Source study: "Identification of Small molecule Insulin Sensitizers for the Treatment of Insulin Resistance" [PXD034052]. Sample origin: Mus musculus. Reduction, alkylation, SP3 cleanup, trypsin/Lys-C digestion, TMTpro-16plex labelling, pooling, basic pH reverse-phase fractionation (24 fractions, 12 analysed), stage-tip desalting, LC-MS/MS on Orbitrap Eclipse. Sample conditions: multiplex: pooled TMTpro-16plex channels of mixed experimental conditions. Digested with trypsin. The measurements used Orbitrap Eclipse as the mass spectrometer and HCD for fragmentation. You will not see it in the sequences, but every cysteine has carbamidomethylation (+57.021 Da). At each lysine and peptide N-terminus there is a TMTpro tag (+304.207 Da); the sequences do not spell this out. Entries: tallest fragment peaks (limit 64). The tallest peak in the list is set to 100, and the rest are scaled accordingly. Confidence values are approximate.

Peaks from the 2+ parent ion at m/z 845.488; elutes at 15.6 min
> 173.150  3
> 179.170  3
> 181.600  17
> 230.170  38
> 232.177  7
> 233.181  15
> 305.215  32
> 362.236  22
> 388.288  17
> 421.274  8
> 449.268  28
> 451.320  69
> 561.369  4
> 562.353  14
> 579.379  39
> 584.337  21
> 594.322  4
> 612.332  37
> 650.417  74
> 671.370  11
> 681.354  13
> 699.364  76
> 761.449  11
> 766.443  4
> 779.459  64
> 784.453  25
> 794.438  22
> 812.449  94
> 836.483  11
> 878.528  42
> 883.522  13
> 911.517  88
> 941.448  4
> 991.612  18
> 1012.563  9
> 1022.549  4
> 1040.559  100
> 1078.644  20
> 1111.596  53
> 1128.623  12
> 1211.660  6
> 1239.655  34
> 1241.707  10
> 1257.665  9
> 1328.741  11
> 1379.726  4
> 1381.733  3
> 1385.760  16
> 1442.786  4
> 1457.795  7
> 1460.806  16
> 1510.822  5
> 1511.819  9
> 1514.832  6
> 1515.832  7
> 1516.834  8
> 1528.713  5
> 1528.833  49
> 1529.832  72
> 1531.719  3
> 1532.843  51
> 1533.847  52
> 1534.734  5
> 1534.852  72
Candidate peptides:
- GSYSLVEAQK [99%]
Modified residues: only the fixed ones
Monoisotopic mass: 1688.9594 Da
Bonds covered: 9 of 9
Protein match: Vascular cell adhesion protein 1 (Vcam1, P29533)
Location: 727-736
Species: Mus musculus
Neutral mass: 1688.961 Da
Matched peaks:
- y1, 451.32
- y2, 579.38
- y3, 650.42
- y4, 779.46
- y5, 878.53
- y6, 991.61
- y7, 1078.64
- y8, 1241.71
- y9, 1328.74
- b1, 362.24
- b2, 449.27
- b3, 612.33
- b4, 699.36
- b5, 812.45
- b6, 911.52
- b7, 1040.56
- b8, 1111.60
- b9, 1239.66
- y2-H2O, 561.37
- y2-NH3, 562.35
- y4-H2O, 761.45
- b3-H2O, 594.32
- b4-H2O, 681.35
- b5-H2O, 794.44
- b7-H2O, 1022.55
- a2, 421.27
- a3, 584.34
- a4, 671.37
- a5, 784.45
- a6, 883.52
- a7, 1012.56
- a9, 1211.66
- precursor-H2O 2+, 836.48
- cleaved tag, 305.22